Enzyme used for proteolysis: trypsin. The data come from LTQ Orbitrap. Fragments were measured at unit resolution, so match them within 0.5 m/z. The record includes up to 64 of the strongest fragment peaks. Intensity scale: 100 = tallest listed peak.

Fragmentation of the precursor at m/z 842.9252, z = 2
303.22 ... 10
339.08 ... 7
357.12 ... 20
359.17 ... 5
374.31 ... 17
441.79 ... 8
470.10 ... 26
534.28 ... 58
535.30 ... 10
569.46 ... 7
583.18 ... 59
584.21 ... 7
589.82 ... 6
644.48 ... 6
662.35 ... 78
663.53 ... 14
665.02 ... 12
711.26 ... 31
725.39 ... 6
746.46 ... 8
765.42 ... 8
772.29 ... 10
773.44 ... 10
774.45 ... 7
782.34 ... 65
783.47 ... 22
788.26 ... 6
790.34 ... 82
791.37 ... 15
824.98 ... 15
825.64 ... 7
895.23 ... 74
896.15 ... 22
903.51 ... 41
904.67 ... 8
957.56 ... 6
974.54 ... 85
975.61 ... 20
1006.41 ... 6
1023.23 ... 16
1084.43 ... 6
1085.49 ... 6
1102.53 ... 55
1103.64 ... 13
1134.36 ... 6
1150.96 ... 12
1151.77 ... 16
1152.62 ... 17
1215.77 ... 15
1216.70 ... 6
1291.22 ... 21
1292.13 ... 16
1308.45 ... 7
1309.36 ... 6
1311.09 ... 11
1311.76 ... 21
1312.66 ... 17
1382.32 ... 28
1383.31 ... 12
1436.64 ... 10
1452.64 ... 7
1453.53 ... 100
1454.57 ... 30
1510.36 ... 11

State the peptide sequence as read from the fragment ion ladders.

Neutral mass 1683.836 Da (precursor m/z 842.9252, 2+).

We read the y series from the C-terminus, starting from water plus a proton (19.018):
y(n) 303.22: +284.20 = a gap that could be F + H, or H + M(+15.99), or K/Q + R
y(n) 374.31: +71.09 = A
y(n) 534.28: +159.97 = C(+57.02)
y(n) 662.35: +128.07 = K/Q
y(n) 790.34: +127.99 = K/Q
y(n) 903.51: +113.17 = L/I
y(n) 974.54: +71.03 = A
y(n) 1102.53: +127.99 = K/Q
y(n) 1215.77: +113.24 = L/I
MH+ exceeds the last y ion by 469.07, corresponding to a gap (residues unknown)

The b ladder begins at 1.007 (a proton) and is read from the N-terminus:
b(n) 357.12: +356.11 = a gap (residues unknown)
b(n) 470.10: +112.98 = L/I
b(n) 583.18: +113.08 = L/I
b(n) 711.26: +128.08 = K/Q
b(n) 782.34: +71.08 = A
b(n) 895.23: +112.89 = L/I
b(n) 1151.77: +256.54 = possibly K/Q + K/Q
b(n) 1311.76: +159.99 = C(+57.02)
b(n) 1453.53: +141.77 = possibly A + A
Taking water and the last b ion from MH+ leaves 213.30 = a gap that could be G + R, or N + V

Joining the ladders at b 1453.53 and y 303.22: 70.90 = A

Combined: {356.11}LL(K/Q)AL(K/Q)(K/Q)C(cam)AA{213.30}. These steps give only the mass of each gap. Any L could be I.

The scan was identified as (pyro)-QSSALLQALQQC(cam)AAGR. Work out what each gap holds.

(pyro)-QSSA accounts for the 356.11 gap (calc. 356.133).
GR accounts for the 213.30 gap (calc. 213.123).
Total: 1683.836 Da calculated, 1683.836 Da from the precursor.

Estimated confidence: confident
What each peak is: 1453.53 [b14] | 974.54 [y9] | 790.34 [y7] | 662.35 [y6] | 895.23 [b9] | 782.34 [b8] | 583.18 [b6] | 534.28 [y5] | 1102.53 [y10] | 903.51 [y8] | 711.26 [b7] | 1454.57 [b14 M+1] | 470.10 [b5] | 783.47 [b8 M+1] | 896.15 [b9 M+1] | 1311.76 [b12] | 357.12 [b4] | 975.61 [y9 M+1] | 374.31 [y4] | 1312.66 [b12 M+1] | 1151.77 [b11] | 1215.77 [y11] | 791.37 [y7 M+1] | 663.53 [y6 M+1] | 1103.64 [y10 M+1] | 665.02 [y12++] | 1436.64 [b14-NH3] | 773.44 [y7-NH3] | 303.22 [y3] | 535.30 [y5 M+1] | 772.29 [y7-H2O] | 904.67 [y8 M+1] | 765.42 [b8-NH3] | 584.21 [b6 M+1] | 339.08 [b4-H2O] | 774.45 [y7-NH3 M+1] | 1216.70 [y11 M+1] | 1084.43 [y10-H2O] | 957.56 [y9-NH3] | 1134.36 [b11-NH3] | 1006.41 [b10-NH3]